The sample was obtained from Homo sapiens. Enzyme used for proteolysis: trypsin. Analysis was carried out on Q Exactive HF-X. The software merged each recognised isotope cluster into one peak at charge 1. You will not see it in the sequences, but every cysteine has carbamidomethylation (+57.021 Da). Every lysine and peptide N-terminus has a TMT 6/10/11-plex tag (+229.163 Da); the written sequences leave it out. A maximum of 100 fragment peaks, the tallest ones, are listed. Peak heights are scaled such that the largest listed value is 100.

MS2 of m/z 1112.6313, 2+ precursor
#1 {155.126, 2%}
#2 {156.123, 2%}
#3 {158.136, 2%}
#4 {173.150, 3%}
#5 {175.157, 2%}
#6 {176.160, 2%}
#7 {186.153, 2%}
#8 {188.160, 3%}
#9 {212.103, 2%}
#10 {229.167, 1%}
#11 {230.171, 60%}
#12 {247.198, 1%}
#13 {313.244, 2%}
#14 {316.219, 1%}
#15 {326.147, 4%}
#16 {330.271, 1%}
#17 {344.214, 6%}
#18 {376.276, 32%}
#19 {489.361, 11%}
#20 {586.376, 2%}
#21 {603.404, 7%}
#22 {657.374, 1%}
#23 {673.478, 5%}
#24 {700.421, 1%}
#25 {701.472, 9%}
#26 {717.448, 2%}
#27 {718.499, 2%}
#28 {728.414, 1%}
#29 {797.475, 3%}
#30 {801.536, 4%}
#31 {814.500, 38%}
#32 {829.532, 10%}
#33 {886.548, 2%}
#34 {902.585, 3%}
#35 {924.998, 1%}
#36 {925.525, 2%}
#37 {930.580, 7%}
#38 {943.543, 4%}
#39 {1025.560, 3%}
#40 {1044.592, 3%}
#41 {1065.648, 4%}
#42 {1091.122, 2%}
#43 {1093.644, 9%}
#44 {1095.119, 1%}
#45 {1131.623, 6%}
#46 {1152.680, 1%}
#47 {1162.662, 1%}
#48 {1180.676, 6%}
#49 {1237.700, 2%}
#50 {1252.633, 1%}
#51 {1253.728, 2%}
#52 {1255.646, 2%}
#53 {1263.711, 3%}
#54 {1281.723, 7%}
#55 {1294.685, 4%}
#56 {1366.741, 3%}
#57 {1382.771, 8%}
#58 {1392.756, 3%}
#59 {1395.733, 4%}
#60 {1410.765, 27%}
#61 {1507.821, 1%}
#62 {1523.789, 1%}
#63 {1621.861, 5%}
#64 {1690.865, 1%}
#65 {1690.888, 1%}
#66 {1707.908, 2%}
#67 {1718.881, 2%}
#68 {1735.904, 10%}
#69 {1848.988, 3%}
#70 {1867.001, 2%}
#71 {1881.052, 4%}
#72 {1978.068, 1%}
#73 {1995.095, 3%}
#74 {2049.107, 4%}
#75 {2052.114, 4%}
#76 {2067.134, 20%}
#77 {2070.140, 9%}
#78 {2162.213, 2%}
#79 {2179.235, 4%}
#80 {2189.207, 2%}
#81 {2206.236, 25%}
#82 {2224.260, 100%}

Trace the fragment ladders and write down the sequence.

Neutral mass 2223.248 Da (precursor m/z 1112.6313, 2+).

Take water plus a proton (19.018) as the start and read the y series from the C-terminus:
y1 376.276: +357.258 = K(+229.16)
y2 489.361: +113.085 = L/I
y3 603.404: +114.043 = N
y4 717.448: +114.044 = N
y5 814.500: +97.052 = P
y6 943.543: +129.043 = E
y7 1044.592: +101.049 = T
y8 1131.623: +87.031 = S
y9 1294.685: +163.062 = Y
y10 1395.733: +101.048 = T
y11 1523.789: +128.056 = Q
y12 1881.052: +357.263 = K(+229.16)
What is left from the last y ion to MH+: 343.20 = N with the terminal +229.16

From a start of one proton (1.007), the b ions read from the N-terminal end:
b1 344.214: +343.207 = N with the terminal +229.16
b2 701.472: +357.258 = K(+229.16)
b3 829.532: +128.060 = Q
b4 930.580: +101.048 = T
b5 1093.644: +163.064 = Y
b6 1180.676: +87.032 = S
b7 1281.723: +101.047 = T
b8 1410.765: +129.042 = E
b9 1507.821: +97.056 = P
b10 1621.861: +114.040 = N
b11 1735.904: +114.043 = N
b12 1848.988: +113.084 = L/I
The whole peptide (MH+ - H2O) lies 357.26 above the last b ion, matching K(+229.16)

The match is NKQTYSTEPNNLK (calculated mass 2223.247 Da). Caveat: nothing in these steps tells L from I.

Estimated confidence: near certain, 99%
Marked peaks:
y1: 376.276
y2: 489.361
y3: 603.404
y4: 717.448
y5: 814.500
y6: 943.543
y7: 1044.592
y8: 1131.623
y9: 1294.685
y10: 1395.733
y11: 1523.789
y12: 1881.052
b1: 344.214
b2: 701.472
b3: 829.532
b4: 930.580
b5: 1093.644
b6: 1180.676
b7: 1281.723
b8: 1410.765
b9: 1507.821
b10: 1621.861
b11: 1735.904
b12: 1848.988
b12++: 924.998
y3-NH3: 586.376
y4-NH3: 700.421
y5-NH3: 797.475
y6-H2O: 925.525
b6-H2O: 1162.662
b7-H2O: 1263.711
b8-H2O: 1392.756
b11-NH3: 1718.881
a1: 316.219
a2: 673.478
a3: 801.536
a4: 902.585
a5: 1065.648
a6: 1152.680
a7: 1253.728
a8: 1382.771
a11: 1707.908
p: 2224.260
internal-PN: 212.103
internal-PNN: 326.147
tag ion: 230.171